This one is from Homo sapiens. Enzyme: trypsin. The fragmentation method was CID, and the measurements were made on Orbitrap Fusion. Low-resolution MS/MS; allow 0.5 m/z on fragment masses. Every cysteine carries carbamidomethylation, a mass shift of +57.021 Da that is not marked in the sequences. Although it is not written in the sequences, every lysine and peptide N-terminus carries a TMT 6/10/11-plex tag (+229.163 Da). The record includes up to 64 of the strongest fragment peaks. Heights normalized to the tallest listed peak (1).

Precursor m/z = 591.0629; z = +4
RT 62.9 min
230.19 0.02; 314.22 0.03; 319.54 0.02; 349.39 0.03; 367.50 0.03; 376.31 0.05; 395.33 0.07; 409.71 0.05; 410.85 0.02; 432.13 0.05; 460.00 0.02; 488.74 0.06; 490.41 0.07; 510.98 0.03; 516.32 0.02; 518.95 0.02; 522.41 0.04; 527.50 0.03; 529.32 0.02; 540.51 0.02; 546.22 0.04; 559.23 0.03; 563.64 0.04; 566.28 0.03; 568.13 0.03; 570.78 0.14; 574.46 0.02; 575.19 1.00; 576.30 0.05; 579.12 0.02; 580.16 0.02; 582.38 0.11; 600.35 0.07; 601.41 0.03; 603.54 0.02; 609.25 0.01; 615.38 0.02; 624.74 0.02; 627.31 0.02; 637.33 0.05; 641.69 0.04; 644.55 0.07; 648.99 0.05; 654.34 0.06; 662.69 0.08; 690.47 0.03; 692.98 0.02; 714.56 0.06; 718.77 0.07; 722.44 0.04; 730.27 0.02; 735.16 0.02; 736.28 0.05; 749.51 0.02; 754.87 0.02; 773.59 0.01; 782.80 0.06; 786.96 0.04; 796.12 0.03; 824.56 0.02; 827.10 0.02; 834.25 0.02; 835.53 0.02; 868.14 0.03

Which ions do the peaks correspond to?
y1 at 376.31; y2 at 490.41; y4 at 714.56; b6++ at 575.19; b7++ at 648.99; b8++ at 722.44; b9++ at 796.12; b10++ at 824.56; b11++ at 868.14

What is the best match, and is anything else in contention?
KSDCSLFM[Oxidation]FGSHNK
P(correct): 0.99

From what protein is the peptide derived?
Ribosome production factor 2 homolog (RPF2, Q9H7B2), residues 84 to 97.

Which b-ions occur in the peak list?
b6, b7, b8, b9, b10 and b11.